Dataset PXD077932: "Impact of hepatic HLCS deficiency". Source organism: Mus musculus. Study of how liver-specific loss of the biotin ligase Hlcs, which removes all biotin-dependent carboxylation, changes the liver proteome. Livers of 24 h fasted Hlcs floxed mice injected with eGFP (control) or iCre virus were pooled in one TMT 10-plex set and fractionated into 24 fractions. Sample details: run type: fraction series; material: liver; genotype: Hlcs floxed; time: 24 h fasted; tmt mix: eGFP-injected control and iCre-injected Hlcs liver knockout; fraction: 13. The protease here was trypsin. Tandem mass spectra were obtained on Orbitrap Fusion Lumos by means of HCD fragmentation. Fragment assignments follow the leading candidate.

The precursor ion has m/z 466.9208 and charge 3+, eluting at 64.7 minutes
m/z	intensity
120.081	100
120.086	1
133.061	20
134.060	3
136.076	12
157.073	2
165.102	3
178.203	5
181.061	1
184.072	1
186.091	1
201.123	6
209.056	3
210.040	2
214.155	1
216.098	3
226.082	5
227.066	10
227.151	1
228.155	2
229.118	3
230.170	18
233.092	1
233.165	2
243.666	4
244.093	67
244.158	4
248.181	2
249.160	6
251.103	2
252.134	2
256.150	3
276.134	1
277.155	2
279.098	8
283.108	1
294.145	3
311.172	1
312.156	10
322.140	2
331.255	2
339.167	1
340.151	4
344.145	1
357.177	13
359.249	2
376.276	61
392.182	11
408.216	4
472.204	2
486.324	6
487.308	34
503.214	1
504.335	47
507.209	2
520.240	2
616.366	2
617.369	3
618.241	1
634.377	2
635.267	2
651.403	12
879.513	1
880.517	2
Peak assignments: {"immonium F": 120.081, "immonium Y": 136.076, "int. DI-CO": 201.123, "a(2)": 216.098, "b(2)-H2O": 226.082, "b(2)-NH3": 227.066, "int. DI": 229.118, "tag ion": 230.170, "b(2)": 244.093, "y(2)-NH3 2+": 244.158, "int. IY-CO": 249.160, "int. YD-CO": 251.103, "int. FQ": 276.134, "int. IY": 277.155, "int. YD": 279.098, "b(3)-H2O": 339.167, "b(3)-NH3": 340.151, "b(3)": 357.177, "y(1)-NH3": 359.249, "y(1)": 376.276, "int. IYD": 392.182, "y(2)-H2O": 486.324, "y(2)-NH3": 487.308, "b(4)-NH3": 503.214, "y(2)": 504.335, "b(4)": 520.240, "b(5)-NH3": 618.241, "y(3)-NH3": 634.377, "b(5)": 635.267, "y(3)": 651.403, "y(5)": 879.513}
Putative IDs:
- DQIYDIFQK(+229.16) (almost certain)
Elemental formula: C62[13C]4H100N13[15N]O19; Calculated monoisotopic mass: 1397.7394 Da; Precursor error: +0.9 ppm; Cleavages seen: 7 of 8; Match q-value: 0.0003; Protein: Eukaryotic initiation factor 4A-I (Eif4a1, P60843); Measured neutral mass: 1397.741 Da; Order not shown by the fragments: D1-Q2